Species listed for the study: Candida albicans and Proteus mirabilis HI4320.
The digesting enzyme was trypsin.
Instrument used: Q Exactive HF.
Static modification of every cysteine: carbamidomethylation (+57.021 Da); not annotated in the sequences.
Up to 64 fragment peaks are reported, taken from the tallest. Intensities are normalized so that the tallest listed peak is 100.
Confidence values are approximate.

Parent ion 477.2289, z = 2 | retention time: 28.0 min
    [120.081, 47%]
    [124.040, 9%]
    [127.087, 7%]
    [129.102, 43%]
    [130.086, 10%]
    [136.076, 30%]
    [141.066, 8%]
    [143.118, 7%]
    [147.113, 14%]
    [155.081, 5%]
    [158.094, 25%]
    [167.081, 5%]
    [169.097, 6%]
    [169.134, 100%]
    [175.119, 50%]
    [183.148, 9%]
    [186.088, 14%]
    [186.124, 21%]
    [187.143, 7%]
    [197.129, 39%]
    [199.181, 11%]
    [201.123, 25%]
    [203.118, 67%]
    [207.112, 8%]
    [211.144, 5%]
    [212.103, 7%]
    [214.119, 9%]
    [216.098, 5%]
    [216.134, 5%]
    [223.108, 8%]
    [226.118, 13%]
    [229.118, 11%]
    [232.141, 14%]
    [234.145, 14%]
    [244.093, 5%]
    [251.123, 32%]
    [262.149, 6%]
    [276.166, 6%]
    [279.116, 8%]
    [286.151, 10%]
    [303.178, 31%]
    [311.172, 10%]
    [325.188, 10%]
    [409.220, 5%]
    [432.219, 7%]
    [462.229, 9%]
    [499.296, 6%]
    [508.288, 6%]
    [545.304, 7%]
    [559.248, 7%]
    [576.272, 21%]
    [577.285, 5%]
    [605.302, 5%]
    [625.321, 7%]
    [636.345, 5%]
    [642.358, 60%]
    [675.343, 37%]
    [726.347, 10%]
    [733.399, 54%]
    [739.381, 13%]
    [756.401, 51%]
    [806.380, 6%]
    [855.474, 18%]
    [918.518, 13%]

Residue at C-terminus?
The residue is arginine (R).

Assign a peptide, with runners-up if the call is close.
FMVNTEGR, very strong, 99%

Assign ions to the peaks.
y1+ = 175.119, y2+ = 232.141, y4+ = 462.229, y5+ = 576.272, y6+ = 675.343, y7+ = 806.380, b2+ = 279.116, y1-NH3+ = 158.094, y4-NH3++ = 223.108, y5-NH3+ = 559.248, a2+ = 251.123, F immonium = 120.081

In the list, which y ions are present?
y1, y2, y4, y5, y6 and y7.